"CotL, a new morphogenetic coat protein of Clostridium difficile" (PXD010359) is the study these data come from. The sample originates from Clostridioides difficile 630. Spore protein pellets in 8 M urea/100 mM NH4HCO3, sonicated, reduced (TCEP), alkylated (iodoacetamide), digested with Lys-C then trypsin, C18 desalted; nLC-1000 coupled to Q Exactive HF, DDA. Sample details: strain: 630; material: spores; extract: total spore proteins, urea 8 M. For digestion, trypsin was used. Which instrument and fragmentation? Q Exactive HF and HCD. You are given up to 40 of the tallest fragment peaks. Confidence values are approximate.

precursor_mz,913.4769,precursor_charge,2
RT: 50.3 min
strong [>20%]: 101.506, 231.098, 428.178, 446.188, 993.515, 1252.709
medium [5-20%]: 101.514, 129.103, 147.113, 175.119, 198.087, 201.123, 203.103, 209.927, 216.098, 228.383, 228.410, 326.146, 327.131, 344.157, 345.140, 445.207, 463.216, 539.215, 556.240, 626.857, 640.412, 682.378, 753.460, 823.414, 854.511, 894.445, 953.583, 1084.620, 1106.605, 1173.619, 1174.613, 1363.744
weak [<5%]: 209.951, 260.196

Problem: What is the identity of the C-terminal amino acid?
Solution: Lysine (K).

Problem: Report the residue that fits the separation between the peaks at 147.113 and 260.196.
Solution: Delta = 113.083; match: leucine or isoleucine (L/I) (residue mass 113.084).

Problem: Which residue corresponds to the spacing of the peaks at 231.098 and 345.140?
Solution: Gap of 114.042 observed, consistent with residue mass 114.043 for asparagine (N).

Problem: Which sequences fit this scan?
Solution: TENTQPAMVTHSVAVLK, 99%

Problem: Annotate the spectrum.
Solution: 147.113 -> y1 | 260.196 -> y2 | 753.460 -> y7 | 854.511 -> y8 | 953.583 -> y9 | 1084.620 -> y10 | 1252.709 -> y12 | 626.857 -> y12 2+ | 231.098 -> b2 | 345.140 -> b3 | 446.188 -> b4 | 129.103 -> y1-H2O | 1363.744 -> y13-NH3 | 682.378 -> y13-NH3 2+ | 327.131 -> b3-H2O | 428.178 -> b4-H2O | 556.240 -> b5-H2O | 203.103 -> a2 | 198.087 -> internal-NT-H2O | 201.123 -> internal-VT | 216.098 -> internal-NT | 326.146 -> internal-THS | 344.157 -> internal-NTQ